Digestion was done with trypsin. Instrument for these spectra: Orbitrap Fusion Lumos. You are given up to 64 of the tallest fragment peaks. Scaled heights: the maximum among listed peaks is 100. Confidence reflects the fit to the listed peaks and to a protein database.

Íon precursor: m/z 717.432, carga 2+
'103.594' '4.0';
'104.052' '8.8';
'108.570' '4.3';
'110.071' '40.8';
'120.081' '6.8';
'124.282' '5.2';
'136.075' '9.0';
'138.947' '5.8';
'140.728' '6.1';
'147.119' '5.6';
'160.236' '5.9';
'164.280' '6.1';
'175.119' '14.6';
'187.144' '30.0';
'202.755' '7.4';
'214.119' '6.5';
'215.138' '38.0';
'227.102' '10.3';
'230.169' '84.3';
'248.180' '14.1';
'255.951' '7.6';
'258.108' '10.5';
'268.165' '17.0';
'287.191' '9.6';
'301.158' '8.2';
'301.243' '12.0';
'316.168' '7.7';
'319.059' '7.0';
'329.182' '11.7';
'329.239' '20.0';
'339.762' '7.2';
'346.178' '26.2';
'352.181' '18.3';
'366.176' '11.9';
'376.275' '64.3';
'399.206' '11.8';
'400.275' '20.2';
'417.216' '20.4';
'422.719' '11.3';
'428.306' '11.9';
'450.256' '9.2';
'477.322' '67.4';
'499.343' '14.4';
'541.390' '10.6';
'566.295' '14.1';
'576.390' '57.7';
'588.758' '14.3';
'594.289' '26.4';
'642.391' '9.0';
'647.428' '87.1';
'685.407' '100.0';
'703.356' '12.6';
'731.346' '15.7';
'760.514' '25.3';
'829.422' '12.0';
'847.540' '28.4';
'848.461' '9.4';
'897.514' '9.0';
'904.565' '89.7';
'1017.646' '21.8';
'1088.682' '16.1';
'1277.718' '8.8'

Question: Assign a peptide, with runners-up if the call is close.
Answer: TLMALGSLAVTK[+229.1629] (confidence 99%)

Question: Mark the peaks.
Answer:
376.275 → y(1) +K[+229.1629]
477.322 → y(2) +T
576.390 → y(3) +V
647.428 → y(4) +A
760.514 → y(5) +L
847.540 → y(6) +S
904.565 → y(7) +G
1017.646 → y(8) +L
1088.682 → y(9) +A
215.138 → b(2) +TL
346.178 → b(3) +M
417.216 → b(4) +A
399.206 → b(4)-H2O
187.144 → a(2)
316.168 → internal-LMA
329.182 → internal-ALGS
104.052 → M immonium
230.169 → cleaved tag

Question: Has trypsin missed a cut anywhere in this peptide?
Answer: No site was missed.

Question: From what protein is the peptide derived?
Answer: Transgelin (TAGLN, A0ABI8ADB1), residues 158 to 169.

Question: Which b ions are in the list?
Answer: b2, b3 and b4.

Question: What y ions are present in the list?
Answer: y1, y2, y3, y4, y5, y6, y7, y8 and y9.